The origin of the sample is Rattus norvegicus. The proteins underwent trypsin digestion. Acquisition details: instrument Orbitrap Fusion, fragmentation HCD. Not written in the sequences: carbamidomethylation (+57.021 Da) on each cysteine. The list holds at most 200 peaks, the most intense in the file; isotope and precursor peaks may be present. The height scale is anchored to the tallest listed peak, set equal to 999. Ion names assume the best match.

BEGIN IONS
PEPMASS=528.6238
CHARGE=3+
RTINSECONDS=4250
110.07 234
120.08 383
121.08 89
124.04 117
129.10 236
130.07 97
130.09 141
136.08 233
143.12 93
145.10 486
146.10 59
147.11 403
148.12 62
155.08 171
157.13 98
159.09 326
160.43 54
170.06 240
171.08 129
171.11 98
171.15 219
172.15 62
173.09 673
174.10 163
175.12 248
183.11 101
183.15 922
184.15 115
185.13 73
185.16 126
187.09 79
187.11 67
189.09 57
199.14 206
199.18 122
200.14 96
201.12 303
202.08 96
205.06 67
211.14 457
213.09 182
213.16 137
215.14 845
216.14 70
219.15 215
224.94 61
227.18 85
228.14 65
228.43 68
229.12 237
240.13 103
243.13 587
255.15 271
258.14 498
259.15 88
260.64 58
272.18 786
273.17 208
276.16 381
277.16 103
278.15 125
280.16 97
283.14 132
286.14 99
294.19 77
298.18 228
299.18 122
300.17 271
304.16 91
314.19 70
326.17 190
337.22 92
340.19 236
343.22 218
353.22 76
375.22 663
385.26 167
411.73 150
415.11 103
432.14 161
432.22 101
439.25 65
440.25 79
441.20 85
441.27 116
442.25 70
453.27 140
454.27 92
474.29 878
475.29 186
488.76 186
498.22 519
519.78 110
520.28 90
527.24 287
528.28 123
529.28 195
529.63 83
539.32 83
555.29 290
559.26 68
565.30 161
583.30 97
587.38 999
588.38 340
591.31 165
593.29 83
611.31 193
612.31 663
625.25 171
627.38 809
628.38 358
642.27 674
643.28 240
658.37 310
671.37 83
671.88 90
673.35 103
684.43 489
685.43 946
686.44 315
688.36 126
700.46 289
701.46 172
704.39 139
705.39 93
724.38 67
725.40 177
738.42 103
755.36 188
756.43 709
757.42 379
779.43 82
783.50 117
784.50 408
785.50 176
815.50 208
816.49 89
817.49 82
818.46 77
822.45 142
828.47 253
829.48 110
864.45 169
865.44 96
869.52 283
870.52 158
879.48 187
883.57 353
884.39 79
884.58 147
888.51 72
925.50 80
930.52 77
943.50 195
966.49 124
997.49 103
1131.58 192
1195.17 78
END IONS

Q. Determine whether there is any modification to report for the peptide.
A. No modifications to list.

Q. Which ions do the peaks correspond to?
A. 147.11 -> y1 +K | 276.16 -> y2 +E | 375.22 -> y3 +V | 474.29 -> y4 +V | 587.38 -> y5 +L | 294.19 -> y5(2+) | 700.46 -> y6 +L | 815.50 -> y7 +D | 930.52 -> y8 +D | 1131.58 -> y10 +SN | 671.37 -> y12(2+) +PI | 243.13 -> b2 +LE | 340.19 -> b3 +P | 453.27 -> b4 +I | 884.39 -> b8 | 997.49 -> b9 +L | 129.10 -> y1-H2O | 130.09 -> y1-NH3 | 258.14 -> y2-H2O | 215.14 -> a2 | 280.16 -> int(PIS-H2O) | 298.18 -> int(PIS) | 432.14 -> int(SNDD) | 441.27 -> int(DLLV) | 527.24 -> int(PISND) | 642.27 -> int(PISNDD) | 148.12 -> y1+i | 216.14 -> a2+i | 259.15 -> y2-H2O+i | 454.27 -> b4+i | 475.29 -> y4+i | 588.38 -> y5+i | 643.28 -> int(PISNDD)+i | 671.88 -> y12(2+)+i | 701.46 -> y6+i

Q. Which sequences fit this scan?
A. LEPISNDDLLVVEK
Match confidence: very high, 99%
Apparently also in the isolation window: LDGLCIPLR (2+, m/z 528.80): 175.12 -> y1 | 229.12 -> b2 | 286.14 -> b3 | 385.26 -> y3 | 559.26 -> b5 | 658.37 -> y5 | 828.47 -> y7 | 943.50 -> y8